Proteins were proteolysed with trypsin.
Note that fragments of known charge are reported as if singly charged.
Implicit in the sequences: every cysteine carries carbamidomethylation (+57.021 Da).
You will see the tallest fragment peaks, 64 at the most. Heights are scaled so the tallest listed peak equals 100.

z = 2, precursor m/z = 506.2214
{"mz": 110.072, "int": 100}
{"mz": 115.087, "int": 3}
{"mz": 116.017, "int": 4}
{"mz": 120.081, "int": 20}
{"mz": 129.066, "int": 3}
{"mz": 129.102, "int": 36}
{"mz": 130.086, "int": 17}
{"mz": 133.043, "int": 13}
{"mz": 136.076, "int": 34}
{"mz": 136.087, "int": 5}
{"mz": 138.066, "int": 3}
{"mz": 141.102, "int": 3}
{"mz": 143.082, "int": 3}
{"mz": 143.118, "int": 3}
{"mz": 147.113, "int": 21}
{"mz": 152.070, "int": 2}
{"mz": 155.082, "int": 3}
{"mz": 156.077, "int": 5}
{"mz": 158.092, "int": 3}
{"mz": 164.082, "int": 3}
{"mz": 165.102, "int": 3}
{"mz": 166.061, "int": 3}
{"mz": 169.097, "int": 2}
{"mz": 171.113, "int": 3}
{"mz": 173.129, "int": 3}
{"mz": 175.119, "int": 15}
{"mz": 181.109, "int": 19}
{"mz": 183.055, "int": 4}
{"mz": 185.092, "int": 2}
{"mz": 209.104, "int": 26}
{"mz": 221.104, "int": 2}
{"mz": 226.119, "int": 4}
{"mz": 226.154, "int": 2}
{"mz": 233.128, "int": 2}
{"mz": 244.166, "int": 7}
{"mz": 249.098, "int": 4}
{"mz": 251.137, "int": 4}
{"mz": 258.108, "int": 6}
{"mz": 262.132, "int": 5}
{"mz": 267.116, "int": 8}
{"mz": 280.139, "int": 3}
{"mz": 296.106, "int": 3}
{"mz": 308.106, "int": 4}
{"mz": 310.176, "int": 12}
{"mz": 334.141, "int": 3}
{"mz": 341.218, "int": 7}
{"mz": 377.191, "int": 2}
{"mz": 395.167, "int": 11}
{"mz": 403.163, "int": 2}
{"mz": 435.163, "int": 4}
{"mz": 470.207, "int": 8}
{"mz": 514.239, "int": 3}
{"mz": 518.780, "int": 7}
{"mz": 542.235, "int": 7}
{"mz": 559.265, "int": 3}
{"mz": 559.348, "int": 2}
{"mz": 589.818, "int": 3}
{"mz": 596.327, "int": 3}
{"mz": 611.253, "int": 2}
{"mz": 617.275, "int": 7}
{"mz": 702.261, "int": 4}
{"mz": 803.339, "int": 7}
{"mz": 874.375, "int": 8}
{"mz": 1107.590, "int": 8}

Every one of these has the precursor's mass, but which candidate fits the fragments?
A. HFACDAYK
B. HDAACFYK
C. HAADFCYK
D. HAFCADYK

Option C, HAADFCYK.

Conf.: near certain, 99%
Peak assignments: [(110.072, "immonium H"), (129.102, "y1-H2O+"), (136.076, "immonium Y"), (209.104, "b2+"), (147.113, "y1+"), (120.081, "immonium F"), (181.109, "a2+"), (130.086, "y1-NH3+"), (133.043, "immonium C(cam)"), (310.176, "y2+"), (395.167, "b4+"), (470.207, "y3+"), (874.375, "y7+"), (542.235, "b5+"), (617.275, "y4+"), (803.339, "y6+"), (258.108, "internal AAD"), (262.132, "b3-H2O+"), (702.261, "b6+"), (308.106, "internal FC"), (115.087, "internal AA-CO"), (280.139, "b3+"), (514.239, "a5+"), (143.082, "internal AA"), (334.141, "internal ADF")]